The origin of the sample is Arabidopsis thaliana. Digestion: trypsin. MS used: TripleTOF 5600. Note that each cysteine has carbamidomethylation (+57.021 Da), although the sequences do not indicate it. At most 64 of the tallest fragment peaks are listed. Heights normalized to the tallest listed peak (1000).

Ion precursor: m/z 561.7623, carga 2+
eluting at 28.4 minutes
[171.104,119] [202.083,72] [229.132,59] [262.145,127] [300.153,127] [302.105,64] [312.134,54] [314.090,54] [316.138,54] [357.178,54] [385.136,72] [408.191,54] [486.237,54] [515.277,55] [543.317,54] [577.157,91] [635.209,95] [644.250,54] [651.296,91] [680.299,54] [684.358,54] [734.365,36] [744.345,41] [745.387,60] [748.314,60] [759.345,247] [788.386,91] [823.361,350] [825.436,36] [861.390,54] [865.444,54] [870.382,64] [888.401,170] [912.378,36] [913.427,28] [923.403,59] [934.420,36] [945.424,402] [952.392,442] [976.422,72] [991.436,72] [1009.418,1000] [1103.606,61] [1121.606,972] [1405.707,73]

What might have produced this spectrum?
IGEGDEM[Oxidation]IDK
Assignment confidence: high

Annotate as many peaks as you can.
y2+ 262.145; b3+ 300.153; b4+ 357.178; y5+ 651.296; y6-H2O+ 748.314; y7+ 823.361; y8-CH4SO+ 888.401; y9-CH4SO+ 945.424; y8+ 952.392; y9+ 1009.418

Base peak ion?
You are looking at y9+ at m/z 1009.418, which corresponds to the last 9 residues (GEGDEMIDK), charge 1+.

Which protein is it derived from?
Small ribosomal subunit protein mL104 (rPPR9) (PNM1, Q9FME4), residues 373 to 382; it is shared, with other genes numbering 1.

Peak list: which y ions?
y2, y5, y7, y8 and y9.